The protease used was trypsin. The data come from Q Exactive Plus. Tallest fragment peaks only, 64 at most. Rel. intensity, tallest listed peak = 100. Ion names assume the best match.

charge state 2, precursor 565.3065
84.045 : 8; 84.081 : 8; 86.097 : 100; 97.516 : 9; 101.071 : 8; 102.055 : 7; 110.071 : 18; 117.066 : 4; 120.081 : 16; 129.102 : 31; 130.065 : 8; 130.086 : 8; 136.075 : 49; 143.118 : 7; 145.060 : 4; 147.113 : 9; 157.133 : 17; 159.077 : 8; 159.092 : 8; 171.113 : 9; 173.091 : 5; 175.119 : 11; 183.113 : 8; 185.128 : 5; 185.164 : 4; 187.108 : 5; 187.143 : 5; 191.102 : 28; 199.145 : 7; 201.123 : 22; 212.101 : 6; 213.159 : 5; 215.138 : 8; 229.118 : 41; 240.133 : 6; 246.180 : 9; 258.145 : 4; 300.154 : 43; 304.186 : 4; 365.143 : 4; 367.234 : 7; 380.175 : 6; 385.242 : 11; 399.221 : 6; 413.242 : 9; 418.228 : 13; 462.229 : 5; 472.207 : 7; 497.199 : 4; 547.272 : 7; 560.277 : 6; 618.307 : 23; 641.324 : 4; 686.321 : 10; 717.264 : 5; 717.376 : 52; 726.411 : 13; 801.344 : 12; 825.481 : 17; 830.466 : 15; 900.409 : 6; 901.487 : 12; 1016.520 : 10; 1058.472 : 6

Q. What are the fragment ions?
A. {"84.045": "imm E-H2O", "84.081": "imm K-NH3", "86.097": "imm L/I", "102.055": "imm E", "129.102": "y1-H2O", "130.086": "y1-NH3", "143.118": "internal-VA-CO", "147.113": "y1", "157.133": "internal-AI-CO", "171.113": "internal-VA", "185.128": "internal-AI", "185.164": "internal-IV-CO", "201.123": "a2", "213.159": "internal-IV", "229.118": "b2", "246.180": "y2", "300.154": "b3", "385.242": "a4", "399.221": "internal-DAIV", "413.242": "b4", "418.228": "y4", "547.272": "y5", "618.307": "y6", "717.376": "y7", "830.466": "y8", "901.487": "y9", "1016.520": "y10"}

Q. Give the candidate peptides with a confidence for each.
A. LDAIVAEGDVK
P(correct): 99%
Apparently also in the isolation window: GSYGVVASAVDSHTGER/3 at m/z 564.60, with b2 145.060, y1 175.119, b4 365.143, y4 462.229, y6 686.321, y7 801.344, y8 900.409